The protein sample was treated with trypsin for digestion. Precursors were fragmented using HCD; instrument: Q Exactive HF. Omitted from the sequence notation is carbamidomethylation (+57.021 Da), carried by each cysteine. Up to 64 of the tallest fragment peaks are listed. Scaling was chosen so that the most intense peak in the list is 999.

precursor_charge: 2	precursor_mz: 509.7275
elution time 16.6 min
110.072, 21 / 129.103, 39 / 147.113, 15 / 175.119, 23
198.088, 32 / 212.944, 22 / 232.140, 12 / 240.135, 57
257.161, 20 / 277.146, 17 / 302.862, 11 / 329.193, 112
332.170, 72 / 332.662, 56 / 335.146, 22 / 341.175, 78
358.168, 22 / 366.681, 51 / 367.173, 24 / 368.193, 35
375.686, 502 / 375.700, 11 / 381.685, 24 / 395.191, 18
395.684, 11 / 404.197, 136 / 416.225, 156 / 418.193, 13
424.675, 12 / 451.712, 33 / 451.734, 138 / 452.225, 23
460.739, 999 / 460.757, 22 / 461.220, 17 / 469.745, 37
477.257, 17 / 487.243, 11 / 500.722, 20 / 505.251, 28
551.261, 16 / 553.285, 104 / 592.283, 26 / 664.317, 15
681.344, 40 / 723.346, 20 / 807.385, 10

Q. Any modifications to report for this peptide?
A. Yes. Present: phosphorylation on S3.

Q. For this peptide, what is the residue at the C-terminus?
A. Arginine (R)

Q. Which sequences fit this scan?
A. LGS[Phospho]QHSPGR (99%)

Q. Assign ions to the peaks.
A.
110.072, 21 immonium H / 129.103, 39 ? / 147.113, 15 ? / 175.119, 23 y1
198.088, 32 ? / 212.944, 22 ? / 232.140, 12 y2 / 240.135, 57 b3-H3PO4
257.161, 20 ? / 277.146, 17 y5 2+ / 302.862, 11 ? / 329.193, 112 y3
332.170, 72 y6-H2O 2+ / 332.662, 56 y6-NH3 2+ / 335.146, 22 ? / 341.175, 78 y6 2+
358.168, 22 ? / 366.681, 51 ? / 367.173, 24 ? / 368.193, 35 b4-H3PO4
375.686, 502 y7-H3PO4 2+ / 375.700, 11 ? / 381.685, 24 ? / 395.191, 18 ?
395.684, 11 ? / 404.197, 136 y8-H3PO4 2+ / 416.225, 156 y4 / 418.193, 13 ?
424.675, 12 y7 2+ / 451.712, 33 ? / 451.734, 138 ? / 452.225, 23 ?
460.739, 999 precursor-H3PO4 2+ / 460.757, 22 ? / 461.220, 17 ? / 469.745, 37 ?
477.257, 17 ? / 487.243, 11 ? / 500.722, 20 precursor-H2O 2+ / 505.251, 28 b5-H3PO4
551.261, 16 ? / 553.285, 104 y5 / 592.283, 26 b6-H3PO4 / 664.317, 15 y6-NH3
681.344, 40 y6 / 723.346, 20 ? / 807.385, 10 y8-H3PO4

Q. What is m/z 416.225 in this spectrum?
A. The peak at m/z 416.225 comes from y4, that is, the last 4 residues (SPGR), charge 1+.

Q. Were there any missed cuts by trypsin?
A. None.

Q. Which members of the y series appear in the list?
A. y1, y2, y3, y4, y5, y6 and y7.

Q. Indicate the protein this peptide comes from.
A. Abl interactor 1 (ABI1, Q8IZP0), residues 220 to 228.